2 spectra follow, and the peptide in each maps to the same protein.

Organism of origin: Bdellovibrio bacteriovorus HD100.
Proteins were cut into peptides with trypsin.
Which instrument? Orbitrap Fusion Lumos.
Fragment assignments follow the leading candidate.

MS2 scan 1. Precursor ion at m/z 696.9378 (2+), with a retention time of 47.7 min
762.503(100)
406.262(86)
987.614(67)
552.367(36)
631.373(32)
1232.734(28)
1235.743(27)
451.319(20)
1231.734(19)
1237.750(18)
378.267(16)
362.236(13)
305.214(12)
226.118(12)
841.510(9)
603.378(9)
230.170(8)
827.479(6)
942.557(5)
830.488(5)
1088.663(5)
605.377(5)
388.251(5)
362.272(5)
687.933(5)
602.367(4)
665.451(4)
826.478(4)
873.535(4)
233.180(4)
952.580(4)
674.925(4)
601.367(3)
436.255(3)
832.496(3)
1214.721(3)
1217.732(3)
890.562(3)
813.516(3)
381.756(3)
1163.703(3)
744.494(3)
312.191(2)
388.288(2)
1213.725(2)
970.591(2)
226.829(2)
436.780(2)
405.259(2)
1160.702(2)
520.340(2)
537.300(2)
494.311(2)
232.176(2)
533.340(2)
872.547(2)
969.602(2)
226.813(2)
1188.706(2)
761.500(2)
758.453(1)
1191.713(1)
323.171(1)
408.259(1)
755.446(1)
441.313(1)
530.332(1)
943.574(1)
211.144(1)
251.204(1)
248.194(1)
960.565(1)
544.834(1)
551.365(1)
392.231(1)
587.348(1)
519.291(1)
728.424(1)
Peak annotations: 451.32: y(1), 552.37: y(2), 665.45: y(3), 762.50: y(4), 381.76: y(4)^2, 890.56: y(5), 987.61: y(6), 494.31: y(6)^2, 406.26: b(1), 631.37: b(3), 728.42: b(4), 841.51: b(5), 942.56: b(6), 744.49: y(4)-18, 872.55: y(5)-18, 873.54: y(5)-17, 436.78: y(5)-18^2, 969.60: y(6)-18, 970.59: y(6)-17, 378.27: a(1), 603.38: a(3), 813.52: a(5), 687.93: precursor-18^2, 211.14: internal PI, 226.12: internal PQ, 312.19: internal PIT, 323.17: internal PQP, 436.26: internal PQPI, 537.30: internal PQPIT, 305.21: intact tag
Candidate sequences:
- (+304.21)-TPQPITK(+304.21) - 99%

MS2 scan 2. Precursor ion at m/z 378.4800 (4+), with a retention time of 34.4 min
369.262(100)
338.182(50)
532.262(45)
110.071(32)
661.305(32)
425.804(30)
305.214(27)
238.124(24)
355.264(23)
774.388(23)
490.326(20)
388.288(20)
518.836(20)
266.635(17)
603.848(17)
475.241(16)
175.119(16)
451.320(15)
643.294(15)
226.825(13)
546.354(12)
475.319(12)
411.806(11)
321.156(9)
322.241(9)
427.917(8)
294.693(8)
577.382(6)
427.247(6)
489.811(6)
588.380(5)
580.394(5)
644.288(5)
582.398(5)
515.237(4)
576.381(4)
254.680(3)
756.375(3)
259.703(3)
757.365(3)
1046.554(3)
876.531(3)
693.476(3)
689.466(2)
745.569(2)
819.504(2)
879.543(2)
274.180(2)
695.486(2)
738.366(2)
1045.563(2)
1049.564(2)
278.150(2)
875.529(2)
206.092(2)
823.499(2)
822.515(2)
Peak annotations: 175.12: y(1), 338.18: y(2), 475.24: y(3), 238.12: y(3)^2, 532.26: y(4), 266.64: y(4)^2, 661.31: y(5), 774.39: y(6), 369.26: b(1)^2, 425.80: b(2)^2, 490.33: b(3)^2, 518.84: b(4)^2, 321.16: y(2)-17, 515.24: y(4)-17, 643.29: y(5)-18, 756.38: y(6)-18, 757.37: y(6)-17, 110.07: immonium H, 305.21: intact tag
Candidate sequences:
- (+304.21)-K(+304.21)LEGHYR - 99%

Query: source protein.
Pyruvate, phosphate dikinase (ppdK, Q6MNT6).

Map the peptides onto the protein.
TPQPITK (306-312), KLEGHYR (340-346).

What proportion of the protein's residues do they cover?
The covered part amounts to 14 of 903 residues (2%).